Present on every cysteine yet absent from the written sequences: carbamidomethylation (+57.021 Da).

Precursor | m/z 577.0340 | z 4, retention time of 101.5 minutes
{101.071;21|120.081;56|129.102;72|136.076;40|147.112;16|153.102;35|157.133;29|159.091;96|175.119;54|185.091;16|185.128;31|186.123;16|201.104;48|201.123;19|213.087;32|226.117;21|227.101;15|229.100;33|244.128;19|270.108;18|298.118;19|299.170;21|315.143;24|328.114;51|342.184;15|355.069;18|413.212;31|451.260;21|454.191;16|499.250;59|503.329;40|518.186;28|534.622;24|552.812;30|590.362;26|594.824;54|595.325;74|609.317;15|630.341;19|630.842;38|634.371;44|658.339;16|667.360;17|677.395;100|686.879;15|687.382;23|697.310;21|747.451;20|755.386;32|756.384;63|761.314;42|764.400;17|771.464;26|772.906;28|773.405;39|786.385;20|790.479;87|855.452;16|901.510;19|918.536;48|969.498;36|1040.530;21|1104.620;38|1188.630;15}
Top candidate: KDPTGM(ox)DPDDIWQLSSSLKR
Probability correct: 0.99
Protein: Signal peptidase complex subunit 2 (Spcs2, Q9CYN2)
Location: 146-165
Taxon: Mus musculus
Order not fixed by the main ion series: K1-D2, P3-G5, M6-D7, P8-I11, S17-K19
Marked peaks: [(175.119, "y1"), (503.329, "y4"), (590.362, "y5"), (677.395, "y6"), (790.479, "y7"), (918.536, "y8"), (1104.620, "y9"), (552.812, "y9++"), (772.906, "y13++"), (244.128, "b2"), (499.250, "b5"), (761.314, "b7"), (901.510, "y8-NH3"), (451.260, "y8-NH3++"), (764.400, "y13-NH3++"), (226.117, "b2-H2O"), (227.101, "b2-NH3"), (697.310, "b7-CH4SO"), (328.114, "DPD internal"), (101.071, "Imm-Q"), (159.091, "Imm-W"), (773.405, "y13++ 13C")]

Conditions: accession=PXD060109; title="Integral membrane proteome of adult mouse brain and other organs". The sample originates from Mus musculus. Sample conditions: genotype: wild type; material: spleen; extract: integral membrane fraction (carbonate-extracted); time: adult. The digesting enzyme was trypsin.